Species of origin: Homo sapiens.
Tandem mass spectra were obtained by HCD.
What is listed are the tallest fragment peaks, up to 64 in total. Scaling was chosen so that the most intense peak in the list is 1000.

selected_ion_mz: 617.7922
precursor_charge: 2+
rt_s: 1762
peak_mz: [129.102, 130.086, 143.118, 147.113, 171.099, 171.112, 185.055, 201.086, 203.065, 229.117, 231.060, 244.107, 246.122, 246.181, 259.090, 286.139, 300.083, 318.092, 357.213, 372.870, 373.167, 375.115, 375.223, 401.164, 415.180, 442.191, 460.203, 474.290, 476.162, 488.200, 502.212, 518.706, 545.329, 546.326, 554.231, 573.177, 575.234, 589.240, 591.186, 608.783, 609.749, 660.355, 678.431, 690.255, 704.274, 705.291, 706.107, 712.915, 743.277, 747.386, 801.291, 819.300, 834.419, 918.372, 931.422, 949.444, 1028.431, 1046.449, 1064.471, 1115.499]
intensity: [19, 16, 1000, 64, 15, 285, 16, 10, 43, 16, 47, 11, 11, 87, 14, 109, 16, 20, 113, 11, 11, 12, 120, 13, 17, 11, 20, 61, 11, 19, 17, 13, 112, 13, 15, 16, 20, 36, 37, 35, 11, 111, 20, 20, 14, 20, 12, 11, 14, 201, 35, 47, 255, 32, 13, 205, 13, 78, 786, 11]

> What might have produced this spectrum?
GIDDSSDAVEVK
Match probability: 99%

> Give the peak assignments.
mz,ion
147.11,y1
246.18,y2
375.22,y3
474.29,y4
545.33,y5
660.36,y6
747.39,y7
834.42,y8
949.44,y9
1064.47,y10
171.11,b2
286.14,b3
401.16,b4
488.20,b5
575.23,b6
690.26,b7
129.10,y1-H2O
130.09,y1-NH3
357.21,y3-H2O
743.28,b8-H2O
143.12,a2
460.20,a5
608.78,parent-H2O²⁺
185.06,internal DS-H2O
203.07,internal DS
229.12,internal ID
231.06,internal DD
300.08,internal DDS-H2O
318.09,internal DDS
415.18,internal DAVE